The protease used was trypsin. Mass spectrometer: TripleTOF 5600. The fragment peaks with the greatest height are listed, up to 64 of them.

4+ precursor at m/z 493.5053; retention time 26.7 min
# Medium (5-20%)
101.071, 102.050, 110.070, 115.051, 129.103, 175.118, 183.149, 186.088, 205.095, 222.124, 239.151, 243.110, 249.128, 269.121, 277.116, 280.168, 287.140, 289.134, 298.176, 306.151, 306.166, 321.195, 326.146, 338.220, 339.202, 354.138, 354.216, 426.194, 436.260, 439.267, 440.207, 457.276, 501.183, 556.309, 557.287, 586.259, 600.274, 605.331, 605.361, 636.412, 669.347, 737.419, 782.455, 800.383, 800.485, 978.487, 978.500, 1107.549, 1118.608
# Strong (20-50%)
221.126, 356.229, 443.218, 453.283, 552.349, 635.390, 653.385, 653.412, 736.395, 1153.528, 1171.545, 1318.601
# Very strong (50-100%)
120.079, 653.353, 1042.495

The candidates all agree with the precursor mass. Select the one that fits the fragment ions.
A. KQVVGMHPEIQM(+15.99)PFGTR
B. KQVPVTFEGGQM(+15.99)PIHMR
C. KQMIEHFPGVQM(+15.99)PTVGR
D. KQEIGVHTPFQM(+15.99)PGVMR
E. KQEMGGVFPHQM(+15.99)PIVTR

B

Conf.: confident
Peak annotations:
  101.071 immonium Q
  110.070 immonium H
  115.051 int. GG
  120.079 b2-H2O++
  175.118 y1+
  186.088 int. GQ
  239.151 b2-H2O+
  243.110 int. GGQ
  277.116 int. FE
  289.134 y2-NH3+
  298.176 int. PVT
  338.220 b3-H2O+
  339.202 b3-NH3+
  356.229 b3+
  426.194 y3-NH3+
  436.260 b4-NH3+
  440.207 y11+++
  443.218 y3+
  453.283 b4+
  552.349 b5+
  556.309 y4+
  635.390 b6-H2O+
  653.353 y5+
  653.385 b6+
  736.395 y6-CH4SO+
  782.455 b7-H2O+
  800.383 y6+
  978.487 y9-CH4SO+
  1042.495 y9+
  1153.528 y10-H2O+
  1171.545 y10+
  1318.601 y11+